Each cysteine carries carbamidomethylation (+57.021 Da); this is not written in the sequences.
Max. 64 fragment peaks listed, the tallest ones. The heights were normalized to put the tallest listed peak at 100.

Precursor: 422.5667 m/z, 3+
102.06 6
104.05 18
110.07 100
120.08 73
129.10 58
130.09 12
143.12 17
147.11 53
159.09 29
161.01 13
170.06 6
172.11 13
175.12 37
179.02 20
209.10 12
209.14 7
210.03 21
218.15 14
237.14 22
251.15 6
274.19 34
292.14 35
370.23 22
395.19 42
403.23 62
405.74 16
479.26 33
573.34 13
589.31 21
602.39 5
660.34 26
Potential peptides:
* HVLEVDGIEVR 0.99
Theoretical neutral mass: 1264.6776 Da
Precursor error: +0.6 ppm
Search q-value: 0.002
Protein: Metallopeptidase (PP_2238, Q88KQ2)
Position in protein: 278-288
Protein's organism: Pseudomonas putida
Neutral mass: 1264.678 Da
Peak annotations:
110.07	imm. H
403.23	y3
175.12	y1
274.19	y2
479.26	b4
237.14	b2
573.34	y5
209.14	a2
102.06	imm. E

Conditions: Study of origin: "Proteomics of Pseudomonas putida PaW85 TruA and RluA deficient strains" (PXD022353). The sample was obtained from Pseudomonas putida KT2440. Sample conditions: strain: PaW85 (KT2440 isogenic); material: whole cells; genotype: rluA deletion; medium: M9 glucose + casamino acids; time: mid-log phase. The sample was digested using trypsin. Instrument of acquisition: LTQ Orbitrap XL.